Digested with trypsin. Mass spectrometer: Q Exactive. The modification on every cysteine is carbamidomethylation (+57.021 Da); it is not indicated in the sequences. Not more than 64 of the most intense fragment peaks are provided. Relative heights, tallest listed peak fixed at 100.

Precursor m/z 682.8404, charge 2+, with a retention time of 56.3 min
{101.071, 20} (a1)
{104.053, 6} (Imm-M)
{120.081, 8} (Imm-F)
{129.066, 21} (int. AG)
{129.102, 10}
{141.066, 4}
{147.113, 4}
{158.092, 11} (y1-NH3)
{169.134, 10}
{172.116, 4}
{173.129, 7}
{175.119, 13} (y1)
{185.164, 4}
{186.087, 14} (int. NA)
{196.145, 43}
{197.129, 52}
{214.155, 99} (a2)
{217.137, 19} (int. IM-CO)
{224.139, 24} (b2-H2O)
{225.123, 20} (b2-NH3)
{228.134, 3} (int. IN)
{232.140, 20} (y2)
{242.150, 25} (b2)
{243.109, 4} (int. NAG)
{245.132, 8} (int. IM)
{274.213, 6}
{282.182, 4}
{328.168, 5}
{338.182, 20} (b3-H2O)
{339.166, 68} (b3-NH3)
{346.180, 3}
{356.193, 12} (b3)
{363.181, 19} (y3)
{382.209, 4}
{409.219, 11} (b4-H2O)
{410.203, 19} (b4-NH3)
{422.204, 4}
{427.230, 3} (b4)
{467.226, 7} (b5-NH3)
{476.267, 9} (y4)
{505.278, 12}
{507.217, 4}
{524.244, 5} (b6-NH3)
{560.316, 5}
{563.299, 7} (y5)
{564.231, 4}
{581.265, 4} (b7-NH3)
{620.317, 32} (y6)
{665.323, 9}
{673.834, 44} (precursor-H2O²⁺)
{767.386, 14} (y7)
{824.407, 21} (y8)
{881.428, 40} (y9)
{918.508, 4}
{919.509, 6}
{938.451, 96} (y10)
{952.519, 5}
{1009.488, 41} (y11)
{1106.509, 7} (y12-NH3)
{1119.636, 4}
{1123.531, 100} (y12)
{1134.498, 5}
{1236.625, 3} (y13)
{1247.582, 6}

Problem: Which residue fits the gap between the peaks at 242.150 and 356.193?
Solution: The residue matching the gap of 114.043 is asparagine (N), residue mass 114.043.

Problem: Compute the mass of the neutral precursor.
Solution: 1363.666 Da, obtained as 2 × (m/z − 1.00728).

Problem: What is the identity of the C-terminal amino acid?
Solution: R (arginine).

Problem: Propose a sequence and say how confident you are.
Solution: QINAGGGFGSIMGR (99%)

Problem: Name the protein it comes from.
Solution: fructose-bisphosphate aldolase (MXAN_3743, Q1D5Z8), residues 286 to 299.

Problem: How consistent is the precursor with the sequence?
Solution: Theoretical m/z = 682.8406, thus error = -0.3 ppm.

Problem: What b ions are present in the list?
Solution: b2, b3 and b4.